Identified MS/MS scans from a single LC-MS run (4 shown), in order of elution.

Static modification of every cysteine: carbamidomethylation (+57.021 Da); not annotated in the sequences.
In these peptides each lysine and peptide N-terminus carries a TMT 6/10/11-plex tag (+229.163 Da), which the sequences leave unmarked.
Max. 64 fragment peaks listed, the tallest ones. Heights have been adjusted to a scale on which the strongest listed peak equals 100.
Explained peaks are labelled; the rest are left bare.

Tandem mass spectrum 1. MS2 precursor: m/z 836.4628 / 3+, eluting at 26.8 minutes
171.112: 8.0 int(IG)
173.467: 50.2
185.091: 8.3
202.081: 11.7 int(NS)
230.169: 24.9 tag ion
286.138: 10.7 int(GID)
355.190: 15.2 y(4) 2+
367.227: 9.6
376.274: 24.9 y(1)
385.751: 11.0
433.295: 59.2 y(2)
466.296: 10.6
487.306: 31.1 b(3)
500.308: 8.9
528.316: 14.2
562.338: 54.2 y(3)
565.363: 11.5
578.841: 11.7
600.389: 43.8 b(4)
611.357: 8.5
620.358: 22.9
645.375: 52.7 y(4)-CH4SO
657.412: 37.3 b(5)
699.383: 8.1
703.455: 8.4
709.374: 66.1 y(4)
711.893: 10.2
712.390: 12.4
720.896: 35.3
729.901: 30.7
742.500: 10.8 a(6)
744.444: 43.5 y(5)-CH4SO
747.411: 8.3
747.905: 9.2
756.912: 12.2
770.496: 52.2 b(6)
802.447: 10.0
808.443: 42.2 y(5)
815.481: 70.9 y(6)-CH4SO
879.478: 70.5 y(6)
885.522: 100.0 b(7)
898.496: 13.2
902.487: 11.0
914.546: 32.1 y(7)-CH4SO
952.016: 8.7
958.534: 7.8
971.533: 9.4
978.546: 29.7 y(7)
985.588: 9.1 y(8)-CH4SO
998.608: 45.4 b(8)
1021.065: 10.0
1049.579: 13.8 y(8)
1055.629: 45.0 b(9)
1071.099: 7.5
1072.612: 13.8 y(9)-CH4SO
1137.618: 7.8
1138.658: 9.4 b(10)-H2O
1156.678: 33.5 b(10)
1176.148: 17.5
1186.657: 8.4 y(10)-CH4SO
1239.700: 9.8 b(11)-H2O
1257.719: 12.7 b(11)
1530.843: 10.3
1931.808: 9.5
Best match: GTVIGIDLGTTNSAVAVM(ox)EGK (very high)
Modified residues: oxidation on M18
Bond coverage: 17 of 20
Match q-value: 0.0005
Stretches of unproven order: G1-V3, N12-S13

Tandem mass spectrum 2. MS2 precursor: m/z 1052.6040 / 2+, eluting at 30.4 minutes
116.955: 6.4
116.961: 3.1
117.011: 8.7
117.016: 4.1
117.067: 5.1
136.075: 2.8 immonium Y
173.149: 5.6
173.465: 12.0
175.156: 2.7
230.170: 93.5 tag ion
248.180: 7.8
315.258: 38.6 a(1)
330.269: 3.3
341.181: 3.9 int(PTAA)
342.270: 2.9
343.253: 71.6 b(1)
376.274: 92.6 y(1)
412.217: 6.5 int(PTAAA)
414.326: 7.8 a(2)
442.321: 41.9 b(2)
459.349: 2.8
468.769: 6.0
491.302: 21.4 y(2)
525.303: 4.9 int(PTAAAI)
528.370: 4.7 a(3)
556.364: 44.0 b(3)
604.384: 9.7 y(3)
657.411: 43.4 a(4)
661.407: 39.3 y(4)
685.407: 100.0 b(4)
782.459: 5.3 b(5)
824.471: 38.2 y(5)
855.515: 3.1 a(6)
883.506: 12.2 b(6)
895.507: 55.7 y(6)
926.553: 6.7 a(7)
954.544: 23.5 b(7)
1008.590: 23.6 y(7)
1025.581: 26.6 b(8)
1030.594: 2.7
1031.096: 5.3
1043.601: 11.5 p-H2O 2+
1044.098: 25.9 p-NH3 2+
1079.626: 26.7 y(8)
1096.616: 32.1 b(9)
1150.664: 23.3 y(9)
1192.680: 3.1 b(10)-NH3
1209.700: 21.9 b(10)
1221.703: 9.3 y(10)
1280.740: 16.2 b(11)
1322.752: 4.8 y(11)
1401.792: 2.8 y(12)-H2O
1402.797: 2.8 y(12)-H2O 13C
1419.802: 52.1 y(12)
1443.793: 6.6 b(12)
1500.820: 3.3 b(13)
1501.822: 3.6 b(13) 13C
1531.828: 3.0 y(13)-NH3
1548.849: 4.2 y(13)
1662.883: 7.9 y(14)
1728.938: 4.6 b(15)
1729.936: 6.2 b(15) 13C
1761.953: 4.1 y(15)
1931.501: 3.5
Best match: IVNEPTAAAIAYGLDK (very high)
Modified residues: only the fixed ones
Bond coverage: 15 of 15
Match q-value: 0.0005
Stretches of unproven order: none

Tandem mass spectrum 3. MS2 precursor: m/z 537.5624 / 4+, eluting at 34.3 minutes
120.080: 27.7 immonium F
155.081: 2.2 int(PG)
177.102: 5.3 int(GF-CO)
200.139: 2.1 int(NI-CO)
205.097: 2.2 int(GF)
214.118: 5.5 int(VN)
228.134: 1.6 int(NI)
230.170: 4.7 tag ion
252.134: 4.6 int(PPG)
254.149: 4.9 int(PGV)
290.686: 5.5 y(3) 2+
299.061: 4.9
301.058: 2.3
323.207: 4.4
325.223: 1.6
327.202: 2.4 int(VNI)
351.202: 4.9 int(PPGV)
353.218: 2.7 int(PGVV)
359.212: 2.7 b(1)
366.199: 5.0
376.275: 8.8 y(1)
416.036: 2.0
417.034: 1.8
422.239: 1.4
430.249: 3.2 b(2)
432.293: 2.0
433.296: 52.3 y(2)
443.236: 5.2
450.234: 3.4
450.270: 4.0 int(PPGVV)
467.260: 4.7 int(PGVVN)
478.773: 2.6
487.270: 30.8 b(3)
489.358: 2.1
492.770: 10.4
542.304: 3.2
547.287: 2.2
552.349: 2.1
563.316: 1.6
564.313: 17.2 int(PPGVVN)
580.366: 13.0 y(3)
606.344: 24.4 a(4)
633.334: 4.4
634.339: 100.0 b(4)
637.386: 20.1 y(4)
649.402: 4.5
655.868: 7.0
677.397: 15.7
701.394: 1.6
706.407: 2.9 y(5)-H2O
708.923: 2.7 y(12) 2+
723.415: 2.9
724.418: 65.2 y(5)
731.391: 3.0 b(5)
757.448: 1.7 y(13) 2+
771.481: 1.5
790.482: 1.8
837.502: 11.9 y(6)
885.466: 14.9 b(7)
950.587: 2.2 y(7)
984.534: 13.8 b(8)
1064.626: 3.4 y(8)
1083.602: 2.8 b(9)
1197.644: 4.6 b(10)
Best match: EAGFPPGVVNIISGFGK (very high)
Modified residues: only the fixed ones
Bond coverage: 15 of 16
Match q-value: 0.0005
Stretches of unproven order: P6-G7

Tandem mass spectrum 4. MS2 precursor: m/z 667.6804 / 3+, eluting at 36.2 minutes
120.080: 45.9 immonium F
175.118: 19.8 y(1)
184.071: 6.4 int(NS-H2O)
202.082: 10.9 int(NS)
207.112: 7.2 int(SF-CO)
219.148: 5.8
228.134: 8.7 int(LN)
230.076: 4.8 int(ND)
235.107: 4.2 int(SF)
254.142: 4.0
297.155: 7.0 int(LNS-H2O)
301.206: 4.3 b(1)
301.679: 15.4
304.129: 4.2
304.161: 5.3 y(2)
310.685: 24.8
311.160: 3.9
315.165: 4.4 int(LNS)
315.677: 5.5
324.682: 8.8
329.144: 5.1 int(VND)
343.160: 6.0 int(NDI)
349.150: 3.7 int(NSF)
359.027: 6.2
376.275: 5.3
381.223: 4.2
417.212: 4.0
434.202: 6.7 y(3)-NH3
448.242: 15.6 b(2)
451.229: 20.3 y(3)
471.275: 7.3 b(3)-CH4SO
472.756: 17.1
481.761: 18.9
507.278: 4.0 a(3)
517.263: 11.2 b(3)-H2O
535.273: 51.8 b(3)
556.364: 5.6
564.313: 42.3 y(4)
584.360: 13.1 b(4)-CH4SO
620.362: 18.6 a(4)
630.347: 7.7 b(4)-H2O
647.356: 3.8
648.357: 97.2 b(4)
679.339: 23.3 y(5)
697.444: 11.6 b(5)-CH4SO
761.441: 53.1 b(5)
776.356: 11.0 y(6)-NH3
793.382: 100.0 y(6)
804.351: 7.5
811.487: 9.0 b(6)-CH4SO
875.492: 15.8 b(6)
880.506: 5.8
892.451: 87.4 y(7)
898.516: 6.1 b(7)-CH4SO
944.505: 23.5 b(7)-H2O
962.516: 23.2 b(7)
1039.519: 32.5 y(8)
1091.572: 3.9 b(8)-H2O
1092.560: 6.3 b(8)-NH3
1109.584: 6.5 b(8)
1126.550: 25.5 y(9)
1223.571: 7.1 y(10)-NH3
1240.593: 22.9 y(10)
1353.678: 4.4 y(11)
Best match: AM(ox)SILNSFVNDIFER (very high)
Modified residues: oxidation on M2
Bond coverage: 14 of 14
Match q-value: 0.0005
Stretches of unproven order: none

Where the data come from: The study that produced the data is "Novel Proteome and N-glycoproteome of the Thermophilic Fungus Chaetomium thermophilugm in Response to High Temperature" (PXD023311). In terms of species, the sample is from Thermochaetoides thermophila. Proteins were digested with trypsin. MS instrument: Q Exactive Plus | fragmentation: HCD.